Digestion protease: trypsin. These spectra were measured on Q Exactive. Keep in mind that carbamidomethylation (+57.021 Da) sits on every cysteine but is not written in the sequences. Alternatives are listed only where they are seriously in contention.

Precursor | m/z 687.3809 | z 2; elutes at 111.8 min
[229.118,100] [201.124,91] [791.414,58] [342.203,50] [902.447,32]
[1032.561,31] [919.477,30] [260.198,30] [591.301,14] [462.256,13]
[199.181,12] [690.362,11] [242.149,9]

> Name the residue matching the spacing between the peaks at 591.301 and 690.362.
It works out to 99.061, which fits valine (V) (residue mass 99.068).

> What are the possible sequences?
DLLLQTVESDLK (firm)

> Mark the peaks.
| m/z | ion |
|---|---|
| 201.124 | a2 |
| 229.118 | b2 |
| 242.149 | LQ internal |
| 260.198 | y2 |
| 342.203 | b3 |
| 462.256 | y4 |
| 591.301 | y5 |
| 690.362 | y6 |
| 791.414 | y7 |
| 902.447 | y8-NH3 |
| 919.477 | y8 |
| 1032.561 | y9 |